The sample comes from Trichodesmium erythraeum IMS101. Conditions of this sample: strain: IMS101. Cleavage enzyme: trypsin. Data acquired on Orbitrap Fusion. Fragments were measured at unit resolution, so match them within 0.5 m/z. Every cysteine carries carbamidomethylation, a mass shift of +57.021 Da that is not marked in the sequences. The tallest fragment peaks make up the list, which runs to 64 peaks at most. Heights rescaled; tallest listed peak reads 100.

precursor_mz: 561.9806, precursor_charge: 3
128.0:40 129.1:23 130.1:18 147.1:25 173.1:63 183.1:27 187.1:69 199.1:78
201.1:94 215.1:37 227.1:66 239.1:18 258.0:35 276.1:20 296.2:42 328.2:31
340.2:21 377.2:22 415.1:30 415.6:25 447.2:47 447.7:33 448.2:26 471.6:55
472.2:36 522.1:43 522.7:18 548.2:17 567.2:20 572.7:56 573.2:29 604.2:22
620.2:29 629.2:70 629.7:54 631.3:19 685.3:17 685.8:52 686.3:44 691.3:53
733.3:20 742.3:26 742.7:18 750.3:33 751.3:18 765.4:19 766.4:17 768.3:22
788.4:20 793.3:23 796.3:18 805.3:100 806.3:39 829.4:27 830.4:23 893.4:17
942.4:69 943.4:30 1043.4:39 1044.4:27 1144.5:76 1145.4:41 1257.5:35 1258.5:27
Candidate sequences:
1. VTIILTTHNSGGLTEK (prob. 0.99)
Mods: none
Monoisotopic mass: 1682.9203 Da
Bond coverage: 13 of 15
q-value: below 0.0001
Protein's organism: Trichodesmium erythraeum
Fragment assignments: 147.1 is y1; 173.1 is a2; 183.1 is b2-H2O; 201.1 is b2; 276.1 is y2; 296.2 is b3-H2O; 377.2 is y3; 471.6 is y9++; 522.1 is y10++; 572.7 is y11++; 604.2 is y6; 620.2 is y12-H2O++; 629.2 is y12++; 685.8 is y13++; 691.3 is y7; 733.3 is y14-H2O++; 742.7 is y14++; 793.3 is y15++; 805.3 is y8; 806.3 is y8 M+1; 942.4 is y9; 943.4 is y9 M+1; 1043.4 is y10; 1044.4 is y10 M+1; 1144.5 is y11; 1145.4 is y11 M+1; 1257.5 is y12; 1258.5 is y12 M+1